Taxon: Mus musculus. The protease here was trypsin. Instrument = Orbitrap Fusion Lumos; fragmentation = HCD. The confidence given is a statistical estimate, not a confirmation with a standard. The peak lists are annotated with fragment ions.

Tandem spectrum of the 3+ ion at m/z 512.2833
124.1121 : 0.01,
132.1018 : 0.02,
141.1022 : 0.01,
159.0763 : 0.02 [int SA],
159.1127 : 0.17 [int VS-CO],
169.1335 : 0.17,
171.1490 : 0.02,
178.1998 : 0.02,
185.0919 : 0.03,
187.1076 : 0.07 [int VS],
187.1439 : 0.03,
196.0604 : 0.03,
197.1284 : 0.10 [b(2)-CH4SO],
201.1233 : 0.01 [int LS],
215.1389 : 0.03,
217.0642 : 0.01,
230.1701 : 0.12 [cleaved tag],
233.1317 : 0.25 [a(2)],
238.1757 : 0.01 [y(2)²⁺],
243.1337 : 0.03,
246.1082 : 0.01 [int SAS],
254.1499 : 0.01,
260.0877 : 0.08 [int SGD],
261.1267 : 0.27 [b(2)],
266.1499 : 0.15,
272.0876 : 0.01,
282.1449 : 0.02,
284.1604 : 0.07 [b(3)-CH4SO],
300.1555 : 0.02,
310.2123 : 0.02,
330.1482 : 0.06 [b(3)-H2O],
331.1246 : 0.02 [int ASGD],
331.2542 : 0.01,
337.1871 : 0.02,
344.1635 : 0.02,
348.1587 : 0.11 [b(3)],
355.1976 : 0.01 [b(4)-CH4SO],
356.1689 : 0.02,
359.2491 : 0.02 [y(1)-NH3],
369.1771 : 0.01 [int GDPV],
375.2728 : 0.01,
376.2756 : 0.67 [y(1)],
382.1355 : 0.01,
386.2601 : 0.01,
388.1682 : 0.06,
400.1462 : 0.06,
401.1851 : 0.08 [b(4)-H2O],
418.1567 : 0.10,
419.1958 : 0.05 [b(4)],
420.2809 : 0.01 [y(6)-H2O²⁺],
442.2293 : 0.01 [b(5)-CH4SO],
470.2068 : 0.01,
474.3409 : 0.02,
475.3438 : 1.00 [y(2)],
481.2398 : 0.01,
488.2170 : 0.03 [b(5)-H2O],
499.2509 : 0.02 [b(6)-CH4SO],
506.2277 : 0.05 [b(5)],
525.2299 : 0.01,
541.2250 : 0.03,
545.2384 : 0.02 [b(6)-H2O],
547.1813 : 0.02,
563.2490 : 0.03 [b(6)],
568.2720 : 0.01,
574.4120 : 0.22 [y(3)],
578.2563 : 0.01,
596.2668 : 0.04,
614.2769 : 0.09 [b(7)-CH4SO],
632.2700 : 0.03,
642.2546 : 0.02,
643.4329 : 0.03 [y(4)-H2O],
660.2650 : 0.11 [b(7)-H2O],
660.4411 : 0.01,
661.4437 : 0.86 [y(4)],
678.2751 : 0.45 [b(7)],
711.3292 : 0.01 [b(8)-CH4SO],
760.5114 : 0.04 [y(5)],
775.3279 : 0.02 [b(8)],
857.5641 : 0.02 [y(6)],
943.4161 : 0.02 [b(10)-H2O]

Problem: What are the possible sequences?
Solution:
1. M(ox)LSASGDPVSVVK(tmt): 0.99

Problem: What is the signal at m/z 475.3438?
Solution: At m/z 475.3438: y(2), corresponding to the last 2 residues (VK), charge 1+.

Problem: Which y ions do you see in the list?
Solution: y1, y2, y3, y4, y5 and y6.